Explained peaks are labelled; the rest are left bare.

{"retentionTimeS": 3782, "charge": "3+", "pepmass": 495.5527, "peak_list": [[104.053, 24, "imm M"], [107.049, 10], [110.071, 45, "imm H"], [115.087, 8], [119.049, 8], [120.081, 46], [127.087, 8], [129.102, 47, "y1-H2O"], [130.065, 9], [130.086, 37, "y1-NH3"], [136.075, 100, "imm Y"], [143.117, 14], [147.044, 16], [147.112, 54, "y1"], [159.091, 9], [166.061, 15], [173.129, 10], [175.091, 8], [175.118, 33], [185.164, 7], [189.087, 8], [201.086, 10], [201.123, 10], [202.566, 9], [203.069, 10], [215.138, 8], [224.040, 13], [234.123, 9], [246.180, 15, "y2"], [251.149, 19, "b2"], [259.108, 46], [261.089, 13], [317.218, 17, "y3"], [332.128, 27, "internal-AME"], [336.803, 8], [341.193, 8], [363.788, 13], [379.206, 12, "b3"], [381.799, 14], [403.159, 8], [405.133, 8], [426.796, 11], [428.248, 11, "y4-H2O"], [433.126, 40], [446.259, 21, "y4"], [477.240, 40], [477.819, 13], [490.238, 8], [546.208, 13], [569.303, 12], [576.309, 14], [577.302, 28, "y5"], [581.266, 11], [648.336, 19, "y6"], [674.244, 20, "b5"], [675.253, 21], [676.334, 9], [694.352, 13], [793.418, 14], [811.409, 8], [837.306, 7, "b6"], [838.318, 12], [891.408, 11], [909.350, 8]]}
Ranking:
1) IHQIEYAMEAVK plus an iron(III) ion in place of three protons (+52.911 Da), site not determined	highly likely, 90%
Protein: Proteasome subunit alpha type-1 (PSMA1, P25786)
Protein positions: 19-30
Taxon: Homo sapiens
Measured neutral mass: 1483.636 Da

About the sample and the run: The specimen is from Homo sapiens. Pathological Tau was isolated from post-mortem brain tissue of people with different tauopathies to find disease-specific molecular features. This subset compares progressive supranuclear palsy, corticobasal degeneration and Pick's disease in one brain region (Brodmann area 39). The digestion used trypsin. Precursors were fragmented using HCD; instrument: Q Exactive HF.